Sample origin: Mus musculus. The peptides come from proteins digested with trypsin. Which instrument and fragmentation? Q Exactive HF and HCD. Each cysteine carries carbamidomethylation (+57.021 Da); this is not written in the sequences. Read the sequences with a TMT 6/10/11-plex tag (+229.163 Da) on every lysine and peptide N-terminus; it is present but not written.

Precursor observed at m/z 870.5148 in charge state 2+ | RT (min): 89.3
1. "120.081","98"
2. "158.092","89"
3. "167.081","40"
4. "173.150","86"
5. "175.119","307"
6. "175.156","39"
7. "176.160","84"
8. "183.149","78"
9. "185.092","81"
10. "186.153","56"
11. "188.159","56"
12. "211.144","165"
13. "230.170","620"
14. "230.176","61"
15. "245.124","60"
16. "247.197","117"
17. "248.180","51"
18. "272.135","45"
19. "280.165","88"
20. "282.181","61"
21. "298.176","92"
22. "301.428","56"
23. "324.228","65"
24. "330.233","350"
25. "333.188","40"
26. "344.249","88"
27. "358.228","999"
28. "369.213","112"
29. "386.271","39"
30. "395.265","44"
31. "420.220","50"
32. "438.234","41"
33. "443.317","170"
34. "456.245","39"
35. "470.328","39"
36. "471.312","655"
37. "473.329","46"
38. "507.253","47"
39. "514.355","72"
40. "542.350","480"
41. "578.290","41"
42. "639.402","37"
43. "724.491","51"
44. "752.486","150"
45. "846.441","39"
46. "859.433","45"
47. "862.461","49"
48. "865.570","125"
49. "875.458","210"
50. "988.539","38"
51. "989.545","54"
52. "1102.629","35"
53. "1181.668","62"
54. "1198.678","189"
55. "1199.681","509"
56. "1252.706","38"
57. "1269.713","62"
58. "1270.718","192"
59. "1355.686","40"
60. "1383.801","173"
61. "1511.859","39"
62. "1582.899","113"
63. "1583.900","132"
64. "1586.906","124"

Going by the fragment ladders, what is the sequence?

The 2+ precursor at m/z 870.5148 corresponds to a neutral mass of 1739.015 Da.

y series, read from the C-terminus, beginning at water plus a proton (19.018):
y1 175.119: +156.101 = R
y3 333.188: +158.069 = perhaps A + S, or G + T (order unknown)
y4 420.220: +87.032 = S
y5 507.253: +87.033 = S
y6 578.290: +71.037 = A
y? 875.458: +297.168 = a stretch that the mass alone does not identify
y? 988.539: +113.081 = L/I
y? 1198.678: +210.139 = perhaps L/I + P (order unknown)
y? 1269.713: +71.035 = A
Last y ion to MH+: 470.31 = perhaps L/I + Q, after taking off the terminal +229.16 (order unknown)

The b ions, taken from the N-terminus, build up from a proton (1.007):
b1 358.228: +357.221 = Q with the terminal +229.16
b2 471.312: +113.084 = L/I
b3 542.350: +71.038 = A
b4 639.402: +97.052 = P
b5 752.486: +113.084 = L/I
b6 865.570: +113.084 = L/I

These singly charged ions give only part of the sequence: QLAPLL(297.168 Da)ASS(158.069 Da)R. Any L could be I.

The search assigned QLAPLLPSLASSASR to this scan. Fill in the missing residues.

Gap 297.168 -> PSL (297.169)
Gap 158.069 -> AS (158.069)
Peptide mass: 1739.014 Da (calculated).

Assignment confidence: 99%
Ion assignments: y1 at 175.12, y3 at 333.19, y4 at 420.22, y5 at 507.25, y6 at 578.29, y9 at 875.46, y9 2+ at 438.23, y10 at 988.54, y12 at 1198.68, y13 at 1269.71, b1 at 358.23, b2 at 471.31, b3 at 542.35, b4 at 639.40, b5 at 752.49, b6 at 865.57, y1-NH3 at 158.09, y2-NH3 at 245.12, a1 at 330.23, a2 at 443.32, a3 at 514.36, a5 at 724.49, int PS-H2O at 167.08, int PL-CO at 183.15, int PS at 185.09, int PL at 211.14, int LPS-H2O at 280.17, int LAP at 282.18, int LPS at 298.18, int PLL at 324.23, int PSLA at 369.21, int LAPL at 395.27, int PSLAS at 456.25, whole tag at 230.17